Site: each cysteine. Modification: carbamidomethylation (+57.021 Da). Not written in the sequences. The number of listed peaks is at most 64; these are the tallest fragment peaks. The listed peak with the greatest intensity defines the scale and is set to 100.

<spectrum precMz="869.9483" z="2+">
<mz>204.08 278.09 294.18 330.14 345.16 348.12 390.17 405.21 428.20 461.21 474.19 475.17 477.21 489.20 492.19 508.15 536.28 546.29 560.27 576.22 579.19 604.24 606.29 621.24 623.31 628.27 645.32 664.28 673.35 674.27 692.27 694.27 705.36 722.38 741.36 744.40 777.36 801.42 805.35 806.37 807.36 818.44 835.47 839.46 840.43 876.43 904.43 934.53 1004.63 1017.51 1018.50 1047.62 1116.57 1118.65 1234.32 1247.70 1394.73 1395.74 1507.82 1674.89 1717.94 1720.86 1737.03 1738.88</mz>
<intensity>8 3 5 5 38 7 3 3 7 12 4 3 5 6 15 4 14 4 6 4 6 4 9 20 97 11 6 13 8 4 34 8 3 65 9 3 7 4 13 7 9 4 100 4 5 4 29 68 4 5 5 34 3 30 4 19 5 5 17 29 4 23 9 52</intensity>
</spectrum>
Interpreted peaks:
204.08,a2
294.18,y2
345.16,b3
348.12,int M[Oxidation]EA
390.17,int LM[Oxidation]E
405.21,y3-NH3
461.21,int ALM[Oxidation]E
477.21,int SNQF
492.19,b4
536.28,y4
606.29,y5-NH3
621.24,b5
623.31,y5
628.27,b6-CH4SO
664.28,a6
674.27,b6-H2O
692.27,b6
705.36,y6-NH3
722.38,y6
741.36,b7-CH4SO
777.36,a7
805.35,b7
818.44,y7-NH3
835.47,y7
840.43,b8-CH4SO
876.43,a8
904.43,b8
934.53,y8
1017.51,b9
1047.62,y9
1116.57,b10
1118.65,y10
1247.70,y11
1394.73,y12
1395.74,y12 isotope
1507.82,y13
1738.88,parent
Candidate peptides:
* CALM[Oxidation]EALVLVSNQFK, confident, 99%
Modifications: oxidation on M4; Calculated mass: 1737.8794 Da; Mass error: +1.5 ppm; Explained intensity: 81%; Cleavages seen: 11 of 14; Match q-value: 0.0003; From protein: Exportin-5 (Xpo5, Q924C1); Residues: 646-660; Taxon: Mus musculus; Precursor neutral mass: 1737.882 Da

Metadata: Taxonomy: Mus musculus. Experimental condition: treatment: proximity-dependent biotinylation of Lima1 interactors; extract: anti-biotin antibody enrichment of biotinylated peptides. Digestion: trypsin. The spectra were recorded on timsTOF Pro. Processing: isotope clusters collapsed and converted to charge 1; other peaks left as measured.